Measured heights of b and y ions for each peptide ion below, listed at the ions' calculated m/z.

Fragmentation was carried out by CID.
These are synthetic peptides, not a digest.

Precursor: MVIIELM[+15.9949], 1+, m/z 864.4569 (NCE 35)
279.137 = 6.0 y2 / 344.200 = 7.0 b3 / 408.180 = 10.0 y3 / 457.284 = 7.0 b4
521.264 = 33.0 y4 / 586.327 = 74.0 b5 / 634.348 = 17.0 y5 / 699.411 = 100.0 b6
733.416 = 6.0 y6

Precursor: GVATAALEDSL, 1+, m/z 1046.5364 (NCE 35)
400.219 = 2.0 b5 / 471.256 = 8.0 b6 / 576.288 = 8.0 y5 / 584.340 = 24.0 b7
647.325 = 12.0 y6 / 713.383 = 30.0 b8 / 718.362 = 7.0 y7 / 819.409 = 13.0 y8
828.410 = 57.0 b9 / 890.447 = 12.0 y9 / 915.442 = 100.0 b10 / 989.515 = 3.0 y10

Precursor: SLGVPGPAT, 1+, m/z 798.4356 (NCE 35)
288.155 = 4.0 y3 / 345.177 = 1.0 y4 / 442.230 = 100.0 y5 / 511.287 = 2.0 b6
541.298 = 1.0 y6 / 598.320 = 2.0 y7 / 679.377 = 9.0 b8